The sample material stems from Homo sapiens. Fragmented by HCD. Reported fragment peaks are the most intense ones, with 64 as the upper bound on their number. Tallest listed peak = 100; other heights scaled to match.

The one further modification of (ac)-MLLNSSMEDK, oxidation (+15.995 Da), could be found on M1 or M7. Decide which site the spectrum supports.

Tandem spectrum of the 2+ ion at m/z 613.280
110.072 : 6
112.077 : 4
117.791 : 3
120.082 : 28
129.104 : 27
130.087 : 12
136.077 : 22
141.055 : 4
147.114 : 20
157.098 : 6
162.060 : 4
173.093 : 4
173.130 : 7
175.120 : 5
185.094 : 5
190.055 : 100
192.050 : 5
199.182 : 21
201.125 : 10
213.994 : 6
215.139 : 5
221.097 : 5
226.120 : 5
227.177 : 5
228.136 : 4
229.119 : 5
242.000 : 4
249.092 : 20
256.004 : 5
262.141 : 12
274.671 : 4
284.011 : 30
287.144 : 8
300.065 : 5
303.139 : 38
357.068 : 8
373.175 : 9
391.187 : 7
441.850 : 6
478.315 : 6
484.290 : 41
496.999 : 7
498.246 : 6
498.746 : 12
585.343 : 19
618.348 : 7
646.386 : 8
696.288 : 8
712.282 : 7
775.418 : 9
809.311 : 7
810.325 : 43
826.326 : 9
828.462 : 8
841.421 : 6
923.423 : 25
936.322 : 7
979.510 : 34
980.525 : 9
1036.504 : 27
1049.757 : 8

(ac)-M(ox)LLNSSMEDK, with M1 as the site. A modification at M1 accounts for b1 at 190.055, b2 at 303.139 and y9 at 1036.504, whereas one at M7 does not.

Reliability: almost certain, 99%
Annotated peaks:
129.104 y1-H2O
130.087 y1-NH3
147.114 y1
162.060 a1
190.055 b1
262.141 y2
303.139 b2
373.175 y3-H2O
391.187 y3
696.288 y6
923.423 y8
1036.504 y9